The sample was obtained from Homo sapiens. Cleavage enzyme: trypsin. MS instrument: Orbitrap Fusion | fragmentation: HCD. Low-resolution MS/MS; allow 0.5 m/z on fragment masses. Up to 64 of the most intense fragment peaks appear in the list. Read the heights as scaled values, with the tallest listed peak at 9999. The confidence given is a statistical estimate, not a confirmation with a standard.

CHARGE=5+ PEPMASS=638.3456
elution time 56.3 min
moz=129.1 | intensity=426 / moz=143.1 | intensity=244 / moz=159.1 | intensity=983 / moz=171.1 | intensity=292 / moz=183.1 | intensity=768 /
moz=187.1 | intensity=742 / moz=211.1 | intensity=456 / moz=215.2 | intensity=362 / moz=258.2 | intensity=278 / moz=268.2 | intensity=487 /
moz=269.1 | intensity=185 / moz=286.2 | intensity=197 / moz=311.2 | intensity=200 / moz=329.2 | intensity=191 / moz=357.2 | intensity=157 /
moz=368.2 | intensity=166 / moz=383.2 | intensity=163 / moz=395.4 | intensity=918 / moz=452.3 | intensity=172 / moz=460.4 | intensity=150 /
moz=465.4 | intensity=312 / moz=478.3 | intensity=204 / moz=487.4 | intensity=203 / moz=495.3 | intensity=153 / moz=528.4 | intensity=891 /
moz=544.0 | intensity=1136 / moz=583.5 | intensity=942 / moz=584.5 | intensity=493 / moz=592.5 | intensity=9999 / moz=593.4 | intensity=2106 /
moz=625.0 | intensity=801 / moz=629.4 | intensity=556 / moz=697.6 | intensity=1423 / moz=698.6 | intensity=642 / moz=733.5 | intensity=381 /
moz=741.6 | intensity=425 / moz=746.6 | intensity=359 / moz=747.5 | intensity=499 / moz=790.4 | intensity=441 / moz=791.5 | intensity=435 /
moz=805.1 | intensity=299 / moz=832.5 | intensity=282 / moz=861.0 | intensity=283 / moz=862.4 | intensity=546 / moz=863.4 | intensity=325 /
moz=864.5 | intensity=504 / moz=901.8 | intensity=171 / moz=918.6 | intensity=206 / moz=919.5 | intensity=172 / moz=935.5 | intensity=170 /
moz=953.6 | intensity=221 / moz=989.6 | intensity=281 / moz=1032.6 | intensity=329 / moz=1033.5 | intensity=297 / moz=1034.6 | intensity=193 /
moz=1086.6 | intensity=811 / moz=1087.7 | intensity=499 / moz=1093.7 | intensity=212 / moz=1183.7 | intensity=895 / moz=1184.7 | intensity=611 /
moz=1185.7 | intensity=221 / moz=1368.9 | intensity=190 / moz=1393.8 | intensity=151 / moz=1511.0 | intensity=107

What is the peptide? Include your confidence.
VSVAAGSEEDHKLGTLSLPLPPAQTSDRLAK (99%)

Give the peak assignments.
129.1 = y1-H2O, 159.1 = a2, 187.1 = b2, 258.2 = a3, 268.2 = b3-H2O, 286.2 = b3, 357.2 = b4, 487.4 = y4, 544.0 = y10^2, 583.5 = y11-H2O^2, 592.5 = y11^2, 697.6 = y13^2, 741.6 = b15^2, 790.4 = y7, 832.5 = b17-H2O^2, 918.6 = y8, 1086.6 = y10, 1087.7 = y10 M+1, 1183.7 = y11, 1184.7 = y11 M+1, 1393.8 = y13

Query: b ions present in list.
b2, b3, b4 and b15.

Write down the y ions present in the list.
y4, y7, y8, y10, y11 and y13.

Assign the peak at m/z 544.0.
The peak at m/z 544.0 is assigned to y10^2, which represents the last 10 residues (PAQTSDRLAK), charge 2+.

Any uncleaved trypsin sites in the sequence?
Cleavage did not occur after K12 and R28; the total is 2.